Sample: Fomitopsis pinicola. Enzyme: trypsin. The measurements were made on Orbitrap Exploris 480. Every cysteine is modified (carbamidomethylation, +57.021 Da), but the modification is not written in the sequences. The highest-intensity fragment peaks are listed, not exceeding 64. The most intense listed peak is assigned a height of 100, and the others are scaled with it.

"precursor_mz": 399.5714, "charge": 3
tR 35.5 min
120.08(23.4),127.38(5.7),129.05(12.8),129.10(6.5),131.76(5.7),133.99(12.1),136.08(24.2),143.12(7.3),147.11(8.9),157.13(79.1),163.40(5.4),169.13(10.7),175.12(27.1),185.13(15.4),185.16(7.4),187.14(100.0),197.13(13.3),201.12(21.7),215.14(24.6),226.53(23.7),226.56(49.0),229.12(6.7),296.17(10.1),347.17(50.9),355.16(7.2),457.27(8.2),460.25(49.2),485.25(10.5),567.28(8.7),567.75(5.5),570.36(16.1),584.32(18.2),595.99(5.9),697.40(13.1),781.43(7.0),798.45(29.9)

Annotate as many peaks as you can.
147.11 [y1 +K], 485.25 [y4 +NHS], 584.32 [y5 +V], 697.40 [y6 +L], 798.45 [y7 +T], 185.13 [b2 +AI], 129.10 [y1-H2O], 781.43 [y7-NH3], 157.13 [a2]

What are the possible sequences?
AITLTLVNHSK
Assignment confidence: 99%
Next best: none in contention

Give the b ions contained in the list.
b2.

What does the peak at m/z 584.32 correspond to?
The peak at m/z 584.32 is assigned to y5, which represents the last 5 residues (VNHSK), charge 1+.